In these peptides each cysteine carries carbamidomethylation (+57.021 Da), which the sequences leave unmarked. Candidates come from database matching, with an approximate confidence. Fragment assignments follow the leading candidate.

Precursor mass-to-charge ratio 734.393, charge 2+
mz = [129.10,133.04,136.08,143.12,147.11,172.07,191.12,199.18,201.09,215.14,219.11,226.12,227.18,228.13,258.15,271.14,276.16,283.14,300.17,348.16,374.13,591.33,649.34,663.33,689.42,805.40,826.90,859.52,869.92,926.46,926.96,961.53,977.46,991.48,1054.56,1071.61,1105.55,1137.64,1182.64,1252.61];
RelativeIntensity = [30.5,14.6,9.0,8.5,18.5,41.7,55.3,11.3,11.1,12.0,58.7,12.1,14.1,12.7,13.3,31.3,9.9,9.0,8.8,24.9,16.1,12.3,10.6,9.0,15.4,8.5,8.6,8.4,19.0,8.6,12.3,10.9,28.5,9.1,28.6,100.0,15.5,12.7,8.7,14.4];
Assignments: y1 +K (147.11); y10 (1137.64); y11^2 +C (649.34); y1-H2O (129.10); a2 (143.12); immonium C(cam) (133.04)
Rank 1: GLCGGFNNFIIKK, 0.90
Theoretical neutral mass: 1466.7704 Da; Explained intensity: 12%; Neutral mass: 1466.771 Da; Order taken from the database: G1-L2, G4-K12
Likely also present: FAELSGNDIFKGDAASSNVEK (3+, m/z 733.69): b2 (219.11); b3 (348.16); y6 (663.33); y8 (805.40); y10 (977.46); y11 (1105.55); y12 (1252.61)

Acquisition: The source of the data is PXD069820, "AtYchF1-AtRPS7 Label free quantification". The biological material was derived from Arabidopsis thaliana. Experimental condition: material: whole seedlings; time: 11 days old. Cleaved with trypsin. The spectra come from Orbitrap Fusion Lumos, and fragmentation was by HCD.